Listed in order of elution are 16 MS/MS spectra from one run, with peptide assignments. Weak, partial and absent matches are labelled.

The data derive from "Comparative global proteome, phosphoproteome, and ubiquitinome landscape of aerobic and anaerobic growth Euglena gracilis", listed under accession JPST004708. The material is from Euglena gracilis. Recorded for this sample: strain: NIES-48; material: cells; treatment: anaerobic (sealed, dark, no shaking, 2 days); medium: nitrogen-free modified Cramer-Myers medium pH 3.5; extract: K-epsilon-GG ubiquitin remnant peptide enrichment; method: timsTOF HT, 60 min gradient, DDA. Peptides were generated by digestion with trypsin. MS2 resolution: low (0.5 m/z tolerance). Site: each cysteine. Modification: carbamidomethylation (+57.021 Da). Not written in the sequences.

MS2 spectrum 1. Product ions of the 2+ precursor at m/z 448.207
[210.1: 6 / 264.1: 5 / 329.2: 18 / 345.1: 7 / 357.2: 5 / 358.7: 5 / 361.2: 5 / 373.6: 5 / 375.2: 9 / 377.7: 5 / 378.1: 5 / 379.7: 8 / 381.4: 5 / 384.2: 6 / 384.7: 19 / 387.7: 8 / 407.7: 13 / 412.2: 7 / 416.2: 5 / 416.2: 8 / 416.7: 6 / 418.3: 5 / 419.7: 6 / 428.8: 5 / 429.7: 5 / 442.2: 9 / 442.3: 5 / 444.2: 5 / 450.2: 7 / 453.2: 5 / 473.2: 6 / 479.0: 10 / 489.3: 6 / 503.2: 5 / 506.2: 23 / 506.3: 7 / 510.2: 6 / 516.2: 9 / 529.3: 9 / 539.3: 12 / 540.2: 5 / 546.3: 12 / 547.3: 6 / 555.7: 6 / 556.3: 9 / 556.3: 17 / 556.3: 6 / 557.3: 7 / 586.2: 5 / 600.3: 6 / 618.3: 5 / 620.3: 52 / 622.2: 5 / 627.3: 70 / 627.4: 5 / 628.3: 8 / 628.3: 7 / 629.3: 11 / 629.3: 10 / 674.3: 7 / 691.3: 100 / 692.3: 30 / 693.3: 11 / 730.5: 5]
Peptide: no reliable match

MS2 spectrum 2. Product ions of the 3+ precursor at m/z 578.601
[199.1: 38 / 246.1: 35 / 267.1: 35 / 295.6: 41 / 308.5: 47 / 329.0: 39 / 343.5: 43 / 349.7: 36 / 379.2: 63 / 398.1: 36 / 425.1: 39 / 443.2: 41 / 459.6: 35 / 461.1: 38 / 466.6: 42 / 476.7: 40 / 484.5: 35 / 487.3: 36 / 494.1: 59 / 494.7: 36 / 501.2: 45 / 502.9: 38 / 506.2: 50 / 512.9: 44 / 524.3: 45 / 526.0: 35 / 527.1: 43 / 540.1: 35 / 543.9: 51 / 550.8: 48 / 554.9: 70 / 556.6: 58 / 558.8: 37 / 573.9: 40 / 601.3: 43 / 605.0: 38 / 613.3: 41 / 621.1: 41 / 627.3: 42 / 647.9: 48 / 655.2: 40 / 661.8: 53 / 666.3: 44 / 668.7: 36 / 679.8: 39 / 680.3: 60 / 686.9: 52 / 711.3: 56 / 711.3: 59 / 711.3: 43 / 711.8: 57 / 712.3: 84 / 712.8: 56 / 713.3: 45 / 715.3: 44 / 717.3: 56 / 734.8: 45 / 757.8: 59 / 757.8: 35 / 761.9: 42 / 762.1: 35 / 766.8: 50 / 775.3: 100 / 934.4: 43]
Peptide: unidentified

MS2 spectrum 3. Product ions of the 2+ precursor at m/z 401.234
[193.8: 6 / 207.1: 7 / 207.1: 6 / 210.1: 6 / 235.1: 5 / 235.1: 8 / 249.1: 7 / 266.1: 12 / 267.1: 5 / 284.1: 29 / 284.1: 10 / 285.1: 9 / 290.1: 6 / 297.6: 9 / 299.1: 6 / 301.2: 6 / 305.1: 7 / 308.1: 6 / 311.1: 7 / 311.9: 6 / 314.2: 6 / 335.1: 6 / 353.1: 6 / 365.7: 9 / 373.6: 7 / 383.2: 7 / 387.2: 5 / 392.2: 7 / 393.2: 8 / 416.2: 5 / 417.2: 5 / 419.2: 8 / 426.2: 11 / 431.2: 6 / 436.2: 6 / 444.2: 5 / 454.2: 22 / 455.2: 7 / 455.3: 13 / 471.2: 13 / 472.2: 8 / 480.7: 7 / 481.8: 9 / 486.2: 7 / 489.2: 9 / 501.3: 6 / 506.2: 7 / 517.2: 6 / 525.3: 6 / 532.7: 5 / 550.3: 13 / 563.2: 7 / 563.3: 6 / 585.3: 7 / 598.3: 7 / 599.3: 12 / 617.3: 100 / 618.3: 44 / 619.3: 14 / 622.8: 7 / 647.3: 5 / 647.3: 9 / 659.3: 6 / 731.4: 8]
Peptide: AIYAVHK (confidence 0.90)
Formula: C38H60N10O9
Calculated mass: 800.4545 Da
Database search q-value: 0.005
Labelled peaks:
- y2, 284.1
- y3, 383.2
- y4, 454.2
- y5, 617.3
- y6^2+, 365.7
- b4, 419.2
- y2-H2O, 266.1
- y5-H2O, 599.3
- y4 isotope, 455.2
- y5 isotope, 618.3

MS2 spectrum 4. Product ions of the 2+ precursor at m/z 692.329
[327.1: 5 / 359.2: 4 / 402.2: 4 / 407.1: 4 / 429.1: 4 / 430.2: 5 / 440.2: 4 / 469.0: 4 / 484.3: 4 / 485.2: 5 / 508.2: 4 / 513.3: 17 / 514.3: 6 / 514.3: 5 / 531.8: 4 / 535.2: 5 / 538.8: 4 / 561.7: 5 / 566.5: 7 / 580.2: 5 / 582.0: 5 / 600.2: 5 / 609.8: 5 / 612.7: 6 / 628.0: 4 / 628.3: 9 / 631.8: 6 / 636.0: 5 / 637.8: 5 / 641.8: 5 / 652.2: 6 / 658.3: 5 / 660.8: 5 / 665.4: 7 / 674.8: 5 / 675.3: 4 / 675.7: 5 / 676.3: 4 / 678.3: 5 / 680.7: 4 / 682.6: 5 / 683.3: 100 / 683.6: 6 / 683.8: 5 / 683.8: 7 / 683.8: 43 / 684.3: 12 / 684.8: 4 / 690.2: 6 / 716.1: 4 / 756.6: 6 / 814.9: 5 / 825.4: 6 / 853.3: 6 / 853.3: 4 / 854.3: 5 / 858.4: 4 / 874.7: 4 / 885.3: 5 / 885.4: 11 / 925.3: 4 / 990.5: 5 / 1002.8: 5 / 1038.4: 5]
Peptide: unidentified

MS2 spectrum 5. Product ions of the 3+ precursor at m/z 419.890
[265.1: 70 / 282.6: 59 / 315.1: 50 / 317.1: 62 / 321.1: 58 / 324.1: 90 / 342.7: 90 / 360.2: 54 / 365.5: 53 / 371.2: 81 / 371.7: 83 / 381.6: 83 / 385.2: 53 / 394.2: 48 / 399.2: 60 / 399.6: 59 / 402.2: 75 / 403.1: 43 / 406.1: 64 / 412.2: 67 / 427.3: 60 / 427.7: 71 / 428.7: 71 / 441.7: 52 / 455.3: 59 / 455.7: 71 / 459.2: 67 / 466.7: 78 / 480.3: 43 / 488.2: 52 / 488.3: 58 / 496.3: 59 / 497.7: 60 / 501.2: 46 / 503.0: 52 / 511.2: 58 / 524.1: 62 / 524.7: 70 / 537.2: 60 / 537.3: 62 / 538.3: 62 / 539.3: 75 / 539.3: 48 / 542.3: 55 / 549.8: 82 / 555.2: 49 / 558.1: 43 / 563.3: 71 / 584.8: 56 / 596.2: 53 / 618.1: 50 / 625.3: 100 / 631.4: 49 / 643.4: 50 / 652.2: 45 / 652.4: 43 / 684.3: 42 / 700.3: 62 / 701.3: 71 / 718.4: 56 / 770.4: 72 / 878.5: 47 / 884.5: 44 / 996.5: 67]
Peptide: unknown

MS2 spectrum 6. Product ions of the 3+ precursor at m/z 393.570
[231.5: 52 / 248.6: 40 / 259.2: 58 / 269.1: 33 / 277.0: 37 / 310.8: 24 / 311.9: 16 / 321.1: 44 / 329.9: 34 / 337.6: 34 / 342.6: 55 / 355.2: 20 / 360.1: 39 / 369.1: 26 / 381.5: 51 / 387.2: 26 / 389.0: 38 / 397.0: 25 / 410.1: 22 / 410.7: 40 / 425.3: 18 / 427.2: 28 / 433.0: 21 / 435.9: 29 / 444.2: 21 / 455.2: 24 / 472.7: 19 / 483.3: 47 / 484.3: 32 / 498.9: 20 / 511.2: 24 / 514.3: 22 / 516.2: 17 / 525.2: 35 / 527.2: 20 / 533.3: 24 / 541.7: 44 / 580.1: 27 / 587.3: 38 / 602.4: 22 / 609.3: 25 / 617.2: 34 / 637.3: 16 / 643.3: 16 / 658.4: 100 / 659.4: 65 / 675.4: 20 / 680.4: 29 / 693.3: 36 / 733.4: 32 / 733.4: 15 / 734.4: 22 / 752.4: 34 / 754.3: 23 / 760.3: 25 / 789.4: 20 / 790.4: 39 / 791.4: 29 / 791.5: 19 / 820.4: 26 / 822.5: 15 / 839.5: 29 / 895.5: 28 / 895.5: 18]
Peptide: none found

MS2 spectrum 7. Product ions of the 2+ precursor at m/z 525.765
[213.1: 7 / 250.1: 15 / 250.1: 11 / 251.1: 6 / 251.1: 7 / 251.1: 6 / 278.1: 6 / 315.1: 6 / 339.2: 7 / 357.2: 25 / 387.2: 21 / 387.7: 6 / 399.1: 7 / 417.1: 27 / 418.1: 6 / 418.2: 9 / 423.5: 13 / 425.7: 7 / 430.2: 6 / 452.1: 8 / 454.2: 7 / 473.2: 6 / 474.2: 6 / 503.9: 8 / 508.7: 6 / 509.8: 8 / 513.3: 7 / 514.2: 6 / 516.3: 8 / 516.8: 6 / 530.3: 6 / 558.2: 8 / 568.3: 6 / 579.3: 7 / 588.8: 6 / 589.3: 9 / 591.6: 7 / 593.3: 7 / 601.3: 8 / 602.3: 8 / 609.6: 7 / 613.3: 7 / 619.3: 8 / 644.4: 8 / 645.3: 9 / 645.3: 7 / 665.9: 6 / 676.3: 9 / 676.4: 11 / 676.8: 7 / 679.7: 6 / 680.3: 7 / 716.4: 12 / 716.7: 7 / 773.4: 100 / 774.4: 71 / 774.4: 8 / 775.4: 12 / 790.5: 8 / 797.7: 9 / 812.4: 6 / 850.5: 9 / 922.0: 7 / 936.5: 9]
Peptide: NYPGFDPLK (confidence 0.95)
Formula: C50H71N11O14
Calculated mass: 1049.5182 Da
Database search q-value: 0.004
Labelled peaks:
- y3, 357.2
- y5, 619.3
- y6, 676.4
- y7, 773.4
- y7^2+, 387.2
- y8, 936.5
- b2, 278.1
- b5, 579.3
- y4-H2O, 454.2
- y5-H2O, 601.3
- a2, 250.1
- precursor-H2O^2+, 516.8

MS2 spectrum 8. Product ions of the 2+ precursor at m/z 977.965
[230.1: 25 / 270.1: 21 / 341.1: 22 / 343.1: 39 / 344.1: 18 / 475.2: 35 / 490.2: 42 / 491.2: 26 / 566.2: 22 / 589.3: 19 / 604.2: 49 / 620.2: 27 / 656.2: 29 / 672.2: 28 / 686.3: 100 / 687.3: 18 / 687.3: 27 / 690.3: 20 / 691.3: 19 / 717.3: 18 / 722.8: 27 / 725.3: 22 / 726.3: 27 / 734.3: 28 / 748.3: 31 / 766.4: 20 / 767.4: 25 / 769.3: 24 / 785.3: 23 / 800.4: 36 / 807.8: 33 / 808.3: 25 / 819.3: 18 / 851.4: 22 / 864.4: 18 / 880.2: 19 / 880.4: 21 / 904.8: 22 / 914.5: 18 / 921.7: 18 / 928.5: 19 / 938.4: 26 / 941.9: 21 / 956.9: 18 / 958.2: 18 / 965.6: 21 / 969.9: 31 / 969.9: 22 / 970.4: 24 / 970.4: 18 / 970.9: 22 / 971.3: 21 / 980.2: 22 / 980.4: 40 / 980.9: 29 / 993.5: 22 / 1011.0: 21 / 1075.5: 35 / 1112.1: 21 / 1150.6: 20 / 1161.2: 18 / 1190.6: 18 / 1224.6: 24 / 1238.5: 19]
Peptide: no confident match

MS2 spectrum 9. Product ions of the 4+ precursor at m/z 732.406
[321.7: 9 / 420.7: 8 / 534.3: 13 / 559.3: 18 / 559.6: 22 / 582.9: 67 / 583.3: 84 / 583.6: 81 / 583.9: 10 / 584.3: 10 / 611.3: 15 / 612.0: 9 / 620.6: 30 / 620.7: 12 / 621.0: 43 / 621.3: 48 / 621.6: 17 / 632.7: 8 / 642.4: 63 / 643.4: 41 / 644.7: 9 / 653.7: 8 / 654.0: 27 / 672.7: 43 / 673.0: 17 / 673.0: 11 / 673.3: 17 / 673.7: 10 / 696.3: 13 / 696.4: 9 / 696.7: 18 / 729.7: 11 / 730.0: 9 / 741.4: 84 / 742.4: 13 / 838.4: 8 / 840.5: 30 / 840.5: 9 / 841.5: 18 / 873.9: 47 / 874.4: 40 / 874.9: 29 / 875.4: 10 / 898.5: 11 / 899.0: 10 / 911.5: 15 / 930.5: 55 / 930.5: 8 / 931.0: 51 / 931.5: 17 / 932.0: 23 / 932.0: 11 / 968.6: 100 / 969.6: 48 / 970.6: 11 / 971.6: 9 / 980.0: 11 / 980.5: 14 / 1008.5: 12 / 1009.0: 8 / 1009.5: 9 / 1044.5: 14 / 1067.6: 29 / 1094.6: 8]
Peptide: M(+15.99)RVSEVYHGRLAM(+15.99)LAIVGAVVPDILGK (confidence 0.90)
Formula: C130H220N36O36S2
Calculated mass: 2925.5932 Da
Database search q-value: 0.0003
Labelled peaks:
- y6, 642.4
- y6^2+, 321.7
- y7, 741.4
- y8, 840.5
- y8^2+, 420.7
- y9, 911.5
- y10, 968.6
- y11, 1067.6
- y11^2+, 534.3
- b14^2+, 838.4
- b15^2+, 873.9
- b15^3+, 583.3
- b16^2+, 930.5
- b16^3+, 621.0
- b17^2+, 980.5
- b18^2+, 1008.5
- b19^2+, 1044.5
- b18^3+ or b11^2+, 672.7
- y7 isotope, 742.4
- y10 isotope, 969.6

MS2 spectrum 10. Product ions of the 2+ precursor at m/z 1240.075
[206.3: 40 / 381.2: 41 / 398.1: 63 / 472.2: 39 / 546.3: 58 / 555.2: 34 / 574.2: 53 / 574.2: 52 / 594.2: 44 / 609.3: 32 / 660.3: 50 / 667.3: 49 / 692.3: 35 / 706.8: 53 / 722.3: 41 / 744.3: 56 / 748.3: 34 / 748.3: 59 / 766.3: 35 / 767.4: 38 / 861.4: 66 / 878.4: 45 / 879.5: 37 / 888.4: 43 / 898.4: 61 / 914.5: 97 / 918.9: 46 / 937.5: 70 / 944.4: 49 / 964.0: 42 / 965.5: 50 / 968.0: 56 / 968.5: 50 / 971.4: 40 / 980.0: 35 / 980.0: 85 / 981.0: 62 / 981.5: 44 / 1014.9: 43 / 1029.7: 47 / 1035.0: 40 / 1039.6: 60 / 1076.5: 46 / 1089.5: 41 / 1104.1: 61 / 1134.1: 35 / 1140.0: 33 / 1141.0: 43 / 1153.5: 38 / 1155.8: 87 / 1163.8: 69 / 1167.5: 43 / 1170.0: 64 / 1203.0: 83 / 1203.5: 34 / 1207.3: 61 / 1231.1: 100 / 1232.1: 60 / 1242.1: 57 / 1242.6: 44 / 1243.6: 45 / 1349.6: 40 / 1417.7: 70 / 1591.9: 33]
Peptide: no reliable match

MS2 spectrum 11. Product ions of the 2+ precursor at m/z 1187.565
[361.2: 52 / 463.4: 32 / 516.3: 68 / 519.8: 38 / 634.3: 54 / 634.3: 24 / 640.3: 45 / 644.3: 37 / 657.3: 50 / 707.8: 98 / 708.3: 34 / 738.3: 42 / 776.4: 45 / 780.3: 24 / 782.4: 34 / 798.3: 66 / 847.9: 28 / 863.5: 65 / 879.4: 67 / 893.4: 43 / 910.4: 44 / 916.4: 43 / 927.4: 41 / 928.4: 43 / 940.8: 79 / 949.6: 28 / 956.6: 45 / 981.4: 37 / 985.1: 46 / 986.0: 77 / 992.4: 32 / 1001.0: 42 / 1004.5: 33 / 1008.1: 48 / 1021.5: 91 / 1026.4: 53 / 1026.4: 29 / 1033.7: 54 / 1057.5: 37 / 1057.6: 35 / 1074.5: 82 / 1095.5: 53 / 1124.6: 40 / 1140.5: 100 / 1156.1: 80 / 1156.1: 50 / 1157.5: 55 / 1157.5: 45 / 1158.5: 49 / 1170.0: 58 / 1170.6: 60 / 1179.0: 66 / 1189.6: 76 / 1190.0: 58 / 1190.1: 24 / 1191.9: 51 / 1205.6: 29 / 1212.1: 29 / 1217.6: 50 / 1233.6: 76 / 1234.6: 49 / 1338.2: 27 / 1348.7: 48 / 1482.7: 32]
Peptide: IDFQEFM(+15.99)VMPVGAANFSEGLR (confidence 0.90)
Formula: C106H160N26O32S2
Calculated mass: 2373.1133 Da
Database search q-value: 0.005
Labelled peaks:
- y6, 708.3
- y8, 893.4
- y10, 1021.5
- y12, 1217.6
- y13, 1348.7
- b6, 780.3
- b7, 927.4
- b8, 1026.4
- b9, 1157.5
- b7-NH3, 910.4
- b9-NH3, 1140.5

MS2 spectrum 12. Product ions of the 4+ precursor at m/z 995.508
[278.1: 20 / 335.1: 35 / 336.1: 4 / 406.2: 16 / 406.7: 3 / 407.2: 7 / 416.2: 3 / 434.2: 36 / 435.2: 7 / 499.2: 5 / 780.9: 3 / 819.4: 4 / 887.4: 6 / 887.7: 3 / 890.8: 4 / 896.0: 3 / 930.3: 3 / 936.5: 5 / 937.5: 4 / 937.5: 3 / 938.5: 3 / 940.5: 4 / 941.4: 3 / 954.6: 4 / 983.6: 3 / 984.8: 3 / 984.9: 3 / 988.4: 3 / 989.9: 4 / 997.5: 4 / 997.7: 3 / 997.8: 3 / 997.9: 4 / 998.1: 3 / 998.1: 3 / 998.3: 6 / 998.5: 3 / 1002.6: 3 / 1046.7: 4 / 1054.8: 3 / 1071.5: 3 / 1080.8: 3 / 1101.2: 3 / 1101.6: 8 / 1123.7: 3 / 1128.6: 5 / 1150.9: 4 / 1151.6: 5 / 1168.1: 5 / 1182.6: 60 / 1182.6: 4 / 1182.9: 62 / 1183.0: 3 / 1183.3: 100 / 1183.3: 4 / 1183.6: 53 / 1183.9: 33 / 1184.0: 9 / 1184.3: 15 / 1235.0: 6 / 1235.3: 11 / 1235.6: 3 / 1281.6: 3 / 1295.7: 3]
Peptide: NYGVPFPEPVWFKTGATVFSEEGLNYLGNPSLIHAK (confidence 0.60); else another sequence or form (confidence 0.40)
Labelled peaks:
- y9, 936.5
- y32^3+, 1182.9
- b2, 278.1
- b3, 335.1
- b4, 434.2
- b4-H2O, 416.2
- a4, 406.2
- b4 isotope, 435.2
- y9 isotope, 937.5

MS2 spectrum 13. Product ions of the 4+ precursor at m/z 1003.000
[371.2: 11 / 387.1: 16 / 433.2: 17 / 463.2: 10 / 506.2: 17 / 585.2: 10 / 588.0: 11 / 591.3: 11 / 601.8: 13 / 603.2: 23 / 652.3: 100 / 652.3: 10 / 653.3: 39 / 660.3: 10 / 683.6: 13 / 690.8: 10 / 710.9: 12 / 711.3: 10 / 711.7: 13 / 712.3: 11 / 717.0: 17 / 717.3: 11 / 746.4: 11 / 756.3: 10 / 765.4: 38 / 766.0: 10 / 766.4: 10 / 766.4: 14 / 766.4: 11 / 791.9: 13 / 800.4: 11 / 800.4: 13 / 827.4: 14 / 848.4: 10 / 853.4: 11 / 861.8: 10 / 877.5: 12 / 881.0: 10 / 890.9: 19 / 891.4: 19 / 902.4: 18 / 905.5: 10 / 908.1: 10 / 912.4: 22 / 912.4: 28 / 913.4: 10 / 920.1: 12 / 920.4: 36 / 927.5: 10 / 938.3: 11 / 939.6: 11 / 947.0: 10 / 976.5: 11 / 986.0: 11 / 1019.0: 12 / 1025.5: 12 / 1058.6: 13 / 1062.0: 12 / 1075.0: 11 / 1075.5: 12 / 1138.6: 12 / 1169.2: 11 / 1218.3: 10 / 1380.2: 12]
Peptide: EM(+15.99)QSEAGAAGALHGALAAGAIATTFTASQGLLLM(+15.99)IPNMYK (confidence 0.90)
Formula: C174H282N46O56S3
Calculated mass: 4007.9795 Da
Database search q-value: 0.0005
Labelled peaks:
- y5, 652.3
- y6, 765.4
- y7, 912.4
- y8, 1025.5
- y9, 1138.6
- y15^2+, 848.4
- b20^2+, 890.9
- b3-H2O, 387.1
- b5-H2O, 603.2
- b24-H2O^2+, 1075.0
- a10 or b30^3+, 920.4
- y7 isotope, 913.4

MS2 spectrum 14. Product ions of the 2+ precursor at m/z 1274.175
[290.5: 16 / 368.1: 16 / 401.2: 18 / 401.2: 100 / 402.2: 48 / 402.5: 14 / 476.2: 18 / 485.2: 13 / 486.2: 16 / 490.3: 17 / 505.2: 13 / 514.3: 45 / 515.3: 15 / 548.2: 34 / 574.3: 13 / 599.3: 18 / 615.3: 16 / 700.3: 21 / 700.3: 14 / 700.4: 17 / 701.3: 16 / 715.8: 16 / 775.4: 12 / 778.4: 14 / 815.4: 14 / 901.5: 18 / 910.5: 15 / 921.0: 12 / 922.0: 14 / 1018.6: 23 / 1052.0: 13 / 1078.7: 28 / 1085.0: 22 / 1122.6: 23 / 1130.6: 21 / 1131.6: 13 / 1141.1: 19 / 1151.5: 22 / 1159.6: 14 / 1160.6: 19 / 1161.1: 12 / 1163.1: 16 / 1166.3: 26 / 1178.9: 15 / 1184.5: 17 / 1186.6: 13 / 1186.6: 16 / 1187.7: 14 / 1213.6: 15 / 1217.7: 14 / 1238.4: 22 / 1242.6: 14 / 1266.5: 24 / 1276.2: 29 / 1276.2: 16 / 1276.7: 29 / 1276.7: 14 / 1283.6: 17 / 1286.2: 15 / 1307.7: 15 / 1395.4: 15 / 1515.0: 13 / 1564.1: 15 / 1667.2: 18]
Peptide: EVTALGEPLYLDVSATLNLFPER (confidence 0.30); else another sequence or form (confidence 0.70)
Labelled peaks:
- y4, 548.2
- y6, 775.4
- b5, 514.3
- b7, 700.3
- b9, 910.5
- b11, 1186.6
- y10-NH3, 1130.6
- b12-H2O, 1283.6
- a5, 486.2
- y3 or b4, 401.2
- b5 isotope, 515.3
- y10-NH3 isotope, 1131.6
- b11 isotope, 1187.7

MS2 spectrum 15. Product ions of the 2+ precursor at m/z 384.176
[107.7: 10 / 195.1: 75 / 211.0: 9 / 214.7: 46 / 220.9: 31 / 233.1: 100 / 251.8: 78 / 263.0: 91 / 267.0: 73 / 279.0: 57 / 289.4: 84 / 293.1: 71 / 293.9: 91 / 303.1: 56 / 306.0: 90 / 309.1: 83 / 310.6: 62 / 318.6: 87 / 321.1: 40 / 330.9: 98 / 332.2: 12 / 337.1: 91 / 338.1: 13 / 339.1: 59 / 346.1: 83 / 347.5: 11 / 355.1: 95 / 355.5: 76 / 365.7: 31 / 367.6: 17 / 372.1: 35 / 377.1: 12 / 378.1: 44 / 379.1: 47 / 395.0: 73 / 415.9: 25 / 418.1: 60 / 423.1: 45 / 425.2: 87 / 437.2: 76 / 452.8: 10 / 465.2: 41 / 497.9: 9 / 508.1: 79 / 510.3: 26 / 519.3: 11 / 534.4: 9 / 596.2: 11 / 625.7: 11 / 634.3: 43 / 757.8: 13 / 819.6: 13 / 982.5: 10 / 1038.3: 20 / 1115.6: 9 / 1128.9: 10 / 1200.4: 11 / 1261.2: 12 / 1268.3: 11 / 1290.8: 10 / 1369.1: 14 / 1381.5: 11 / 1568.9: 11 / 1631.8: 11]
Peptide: unknown

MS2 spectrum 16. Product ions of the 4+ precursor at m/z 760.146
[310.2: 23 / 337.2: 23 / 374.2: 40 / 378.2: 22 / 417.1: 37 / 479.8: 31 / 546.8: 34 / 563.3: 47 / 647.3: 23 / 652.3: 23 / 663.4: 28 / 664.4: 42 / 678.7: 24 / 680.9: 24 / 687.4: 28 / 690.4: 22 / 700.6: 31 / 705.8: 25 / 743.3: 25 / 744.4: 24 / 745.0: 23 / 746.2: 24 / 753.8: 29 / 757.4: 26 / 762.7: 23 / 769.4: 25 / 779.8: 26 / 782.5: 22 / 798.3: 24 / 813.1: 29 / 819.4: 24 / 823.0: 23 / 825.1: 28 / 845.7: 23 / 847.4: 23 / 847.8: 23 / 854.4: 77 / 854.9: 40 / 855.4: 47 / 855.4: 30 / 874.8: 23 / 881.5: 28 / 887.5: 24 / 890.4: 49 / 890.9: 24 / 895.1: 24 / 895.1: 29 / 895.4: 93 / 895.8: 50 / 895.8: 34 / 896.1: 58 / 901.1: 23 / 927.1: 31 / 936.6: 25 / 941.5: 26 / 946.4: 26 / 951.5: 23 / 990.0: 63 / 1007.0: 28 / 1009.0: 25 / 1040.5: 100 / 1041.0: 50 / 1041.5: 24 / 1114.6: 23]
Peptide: no reliable match